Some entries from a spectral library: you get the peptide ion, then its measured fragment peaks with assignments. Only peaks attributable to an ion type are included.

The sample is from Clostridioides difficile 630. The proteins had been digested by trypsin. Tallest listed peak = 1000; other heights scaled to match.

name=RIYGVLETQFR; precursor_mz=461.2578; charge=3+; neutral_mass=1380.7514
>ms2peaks
388.209 (20) [y6-H2O 2+]
450.246 (39) [y3]
455.254 (18) [precursor-H2O 3+]
490.277 (163) [b4]
533.282 (33) [y4-H2O]
551.294 (363) [y4]
561.351 (200) [a5]
589.346 (1000) [b5]
662.326 (633) [y5-H2O]
674.438 (79) [a6]
680.337 (583) [y5]
702.430 (580) [b6]
775.410 (353) [y6-H2O]
793.421 (139) [y6]
831.477 (214) [b7]
Assignment confidence: confident, 99%

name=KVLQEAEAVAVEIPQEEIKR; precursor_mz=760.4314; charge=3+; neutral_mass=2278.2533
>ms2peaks
450.252 (18) [y7 2+]
545.344 (16) [y4]
669.399 (19) [b6]
674.387 (40) [y5]
725.387 (39) [int(PQEEIK)]
802.448 (21) [y6]
869.481 (89) [b8]
899.502 (1000) [y7]
968.551 (130) [b9]
1012.585 (198) [y8]
1039.586 (277) [b10]
1123.623 (149) [y9-H2O]
1138.658 (40) [b11]
1141.630 (182) [y9]
1240.704 (200) [y10]
1267.697 (252) [b12]
1311.734 (253) [y11]
1380.776 (55) [b13]
2052.110 (47) [y18]
2279.276 (107) [precursor]
Assignment confidence: confident, 99%